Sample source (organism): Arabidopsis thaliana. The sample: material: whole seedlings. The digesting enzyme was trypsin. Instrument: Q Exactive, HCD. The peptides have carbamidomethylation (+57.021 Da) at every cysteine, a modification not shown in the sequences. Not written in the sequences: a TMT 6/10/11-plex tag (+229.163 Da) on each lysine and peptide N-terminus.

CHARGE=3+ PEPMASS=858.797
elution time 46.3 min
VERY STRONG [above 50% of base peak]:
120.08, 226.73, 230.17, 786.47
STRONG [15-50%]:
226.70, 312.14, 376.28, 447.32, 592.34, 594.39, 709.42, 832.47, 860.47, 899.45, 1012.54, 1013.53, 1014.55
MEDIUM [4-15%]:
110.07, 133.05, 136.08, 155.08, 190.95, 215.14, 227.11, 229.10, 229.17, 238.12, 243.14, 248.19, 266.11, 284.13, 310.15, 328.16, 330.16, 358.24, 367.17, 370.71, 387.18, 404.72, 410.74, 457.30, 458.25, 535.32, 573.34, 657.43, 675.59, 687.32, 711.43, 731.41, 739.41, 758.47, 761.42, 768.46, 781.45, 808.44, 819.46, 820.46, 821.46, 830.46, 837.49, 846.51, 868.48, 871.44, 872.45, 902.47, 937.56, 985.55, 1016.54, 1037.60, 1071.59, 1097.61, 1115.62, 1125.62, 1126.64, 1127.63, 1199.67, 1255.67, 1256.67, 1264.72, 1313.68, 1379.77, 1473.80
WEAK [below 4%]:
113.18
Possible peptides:
#1 FASGFCIIEGPETVQDFAK	99%
Modifications: only the fixed ones
Formula: C112[13C]8H182N24[15N]2O34S
Monoisotopic mass: 2573.3242 Da
Intensity explained: 41%
Bond coverage: 12 of 18
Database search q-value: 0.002
Observed mass: 2573.369 Da
Peak labels: 120.08 = imm(F); 133.05 = imm(C(cam)); 230.17 = cleaved tag; 266.11 = internal-EGP-H2O; 284.13 = internal-EGP; 310.15 = internal-PET-H2O; 328.16 = internal-PET; 376.28 = y1; 447.32 = y2; 535.32 = b3; 592.34 = b4; 594.39 = y3; 709.42 = y4; 711.43 = a5; 739.41 = b5; 819.46 = y5-H2O; 820.46 = y5-NH3; 821.46 = y5-NH3 iso1; 837.49 = y5; 899.45 = b6; 1012.54 = b7; 1037.60 = y7; 1097.61 = a8; 1125.62 = b8